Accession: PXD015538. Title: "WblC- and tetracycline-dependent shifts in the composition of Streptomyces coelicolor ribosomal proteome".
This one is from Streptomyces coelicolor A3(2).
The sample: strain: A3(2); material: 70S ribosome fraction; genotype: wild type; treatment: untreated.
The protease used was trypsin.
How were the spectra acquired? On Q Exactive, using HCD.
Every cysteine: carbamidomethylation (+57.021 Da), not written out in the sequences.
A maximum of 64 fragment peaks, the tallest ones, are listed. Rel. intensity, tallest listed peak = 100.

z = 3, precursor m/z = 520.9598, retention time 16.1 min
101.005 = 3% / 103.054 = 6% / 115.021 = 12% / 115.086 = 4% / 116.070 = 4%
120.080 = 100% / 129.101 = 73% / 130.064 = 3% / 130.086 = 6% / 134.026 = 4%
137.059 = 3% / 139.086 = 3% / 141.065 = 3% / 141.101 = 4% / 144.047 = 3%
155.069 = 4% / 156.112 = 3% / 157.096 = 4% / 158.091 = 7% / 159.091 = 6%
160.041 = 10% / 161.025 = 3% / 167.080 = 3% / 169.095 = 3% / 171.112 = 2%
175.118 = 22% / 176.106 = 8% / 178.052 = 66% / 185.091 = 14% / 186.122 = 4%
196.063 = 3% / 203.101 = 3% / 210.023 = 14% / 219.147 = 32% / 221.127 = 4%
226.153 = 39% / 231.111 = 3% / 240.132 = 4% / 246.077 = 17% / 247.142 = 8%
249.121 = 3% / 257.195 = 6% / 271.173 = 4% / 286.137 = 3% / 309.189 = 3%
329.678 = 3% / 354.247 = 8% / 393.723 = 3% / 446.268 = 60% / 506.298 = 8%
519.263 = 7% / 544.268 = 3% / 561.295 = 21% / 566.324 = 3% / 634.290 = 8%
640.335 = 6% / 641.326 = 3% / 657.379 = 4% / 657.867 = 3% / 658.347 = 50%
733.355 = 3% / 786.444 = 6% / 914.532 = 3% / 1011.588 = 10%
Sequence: VFTTTPKKPN[Deamidated]SALR, 99%
PTMs: deamidation on N10
Error: -6.1 ppm
Intensity explained: 58%
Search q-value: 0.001
Order not fixed by the main ion series: V1-F2, S11-L13
Labelled peaks:
imm(F): 120.08
y1-17: 158.09
y1: 175.12
int. TT-18: 185.09
int. TT: 203.10
a2: 219.15
int. FT-28: 221.13
int. PK: 226.15
int. FT-18: 231.11
b2: 247.14
int. FT: 249.12
int. KK: 257.20
y2-17: 271.17
y6^2: 329.68
int. PKK: 354.25
y7^2: 393.72
y4: 446.27
y9^2: 506.30
y5-17: 544.27
y5: 561.30
int. PKKPN[Deamidated]: 566.32
y6-18: 640.34
y6-17: 641.33
y12^2: 657.87
y6: 658.35
y7: 786.44
y8: 914.53
y9: 1011.59